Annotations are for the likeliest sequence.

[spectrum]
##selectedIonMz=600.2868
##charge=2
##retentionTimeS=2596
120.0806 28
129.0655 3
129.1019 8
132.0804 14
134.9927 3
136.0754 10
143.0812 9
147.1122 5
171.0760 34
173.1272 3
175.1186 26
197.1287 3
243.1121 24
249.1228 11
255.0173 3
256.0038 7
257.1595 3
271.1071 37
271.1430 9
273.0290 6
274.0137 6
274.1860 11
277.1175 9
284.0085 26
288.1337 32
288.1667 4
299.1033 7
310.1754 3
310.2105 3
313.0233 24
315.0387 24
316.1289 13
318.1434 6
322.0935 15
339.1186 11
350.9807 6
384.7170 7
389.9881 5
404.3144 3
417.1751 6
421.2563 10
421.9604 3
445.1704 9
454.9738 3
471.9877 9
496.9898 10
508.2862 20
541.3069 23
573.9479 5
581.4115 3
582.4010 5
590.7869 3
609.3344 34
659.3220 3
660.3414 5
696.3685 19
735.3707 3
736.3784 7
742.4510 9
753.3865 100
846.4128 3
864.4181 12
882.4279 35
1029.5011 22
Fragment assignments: y(1) +R = 175.1186, y(2) +V = 274.1860, y(3) +F = 421.2563, y(4) +S = 508.2862, y(5) +T = 609.3344, y(6) +S = 696.3685, y(7) +G = 753.3865, y(8) +E = 882.4279, y(9) +F = 1029.5011, b(1) +(+42.01)-Q = 171.0760, b(2) +F = 318.1434, y(2)-NH3 = 257.1595, y(7)-H2O = 735.3707, y(8)-H2O = 864.4181, a(1) = 143.0812, internal FE-CO = 249.1228, internal FE = 277.1175, imm F = 120.0806
Hits: {"(+42.01)-QFEGSTSFVR": 0.99}
PTMs: acetylation on the N-terminus; Formula: C53H78N14O18; Monoisotopic mass: 1198.5619 Da; Bond coverage: 9 of 9; Protein's organism: Homo sapiens; Neutral mass: 1198.559 Da; Residues whose order the peaks leave open: none

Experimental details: The sample material stems from Homo sapiens. Protease for the digest: trypsin. The data were collected using HCD fragmentation.